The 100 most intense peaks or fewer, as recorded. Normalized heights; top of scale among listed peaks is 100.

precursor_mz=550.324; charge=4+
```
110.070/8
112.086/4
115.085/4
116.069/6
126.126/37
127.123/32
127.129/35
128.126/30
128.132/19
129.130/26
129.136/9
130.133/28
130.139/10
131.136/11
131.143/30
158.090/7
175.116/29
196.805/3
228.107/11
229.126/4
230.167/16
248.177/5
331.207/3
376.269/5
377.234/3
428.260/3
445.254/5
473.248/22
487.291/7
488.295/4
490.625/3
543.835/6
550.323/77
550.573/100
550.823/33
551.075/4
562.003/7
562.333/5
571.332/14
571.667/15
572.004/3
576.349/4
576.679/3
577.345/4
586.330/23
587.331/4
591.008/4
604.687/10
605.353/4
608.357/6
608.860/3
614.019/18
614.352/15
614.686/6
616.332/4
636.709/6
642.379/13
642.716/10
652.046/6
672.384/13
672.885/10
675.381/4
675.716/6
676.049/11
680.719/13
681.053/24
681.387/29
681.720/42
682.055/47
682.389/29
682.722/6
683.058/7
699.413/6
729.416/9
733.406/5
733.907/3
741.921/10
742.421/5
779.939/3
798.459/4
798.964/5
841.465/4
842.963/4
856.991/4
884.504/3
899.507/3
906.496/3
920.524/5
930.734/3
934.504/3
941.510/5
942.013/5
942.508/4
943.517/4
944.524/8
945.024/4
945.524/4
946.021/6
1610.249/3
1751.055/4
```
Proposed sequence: (+229.16)-NELIRQEK(+229.16)LEQLAR (0.99)
Elemental formula: C90[13C]8H170N26[15N]2O28
Calculated monoisotopic mass: 2197.2948 Da
Explained intensity: 64%
Cleavages seen: 11 of 13
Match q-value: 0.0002
Protein: Spectrin beta chain, non-erythrocytic 1 (Sptbn1, Q62261)
Location: 412-425
Organism: Mus musculus
Precursor neutral mass: 2197.267 Da
Residues the ladder does not order: N1-E2, L12-A13
Ions assigned:
175.12: y1 +R
487.29: y4 +QLA
616.33: y5 +E
729.42: y6 +L
543.84: y7 2+ +K(+229.16)
608.36: y8 2+ +E
672.38: y9 2+ +Q
473.25: b2 +(+229.16)-NE
586.33: b3 +L
699.41: b4 +I
428.26: b5 2+ +R
490.63: b8 3+ +QEK(+229.16)
571.33: b10 3+ +LE
920.52: b11 2+ +Q
614.02: b11 3+
158.09: y1-NH3
229.13: y2-NH3
741.92: y10-NH3 2+
798.46: y11-NH3 2+
445.25: a2
550.32: prec 4+
112.09: immonium R-NH3
230.17: whole tag
126.13: reporter ion
127.12: reporter ion
127.13: reporter ion
128.13: reporter ion
128.13: reporter ion
129.13: reporter ion
129.14: reporter ion
130.13: reporter ion
130.14: reporter ion
131.14: reporter ion
131.14: reporter ion
488.30: y4 isotope
550.57: prec 4+ isotope
550.82: prec 4+ 2nd isotope
551.08: prec 4+ 3rd isotope
571.67: b10 3+ isotope
572.00: b10 3+ 2nd isotope
587.33: b3 isotope
608.86: y8 2+ isotope
614.35: b11 3+ isotope
614.69: b11 3+ 2nd isotope
672.89: y9 2+ isotope
742.42: y10-NH3 2+ isotope
798.96: y11-NH3 2+ isotope

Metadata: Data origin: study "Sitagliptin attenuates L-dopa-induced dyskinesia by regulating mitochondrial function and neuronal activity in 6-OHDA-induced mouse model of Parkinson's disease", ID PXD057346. The sample was prepared from Mus musculus. Experimental condition: run type: fraction series; material: striatum; mixed conditions: vehicle + L-dopa and sitagliptin + L-dopa; fraction: fraction 09. Protease for the digest: trypsin. MS instrument: Orbitrap Exploris 240 | fragmentation: HCD.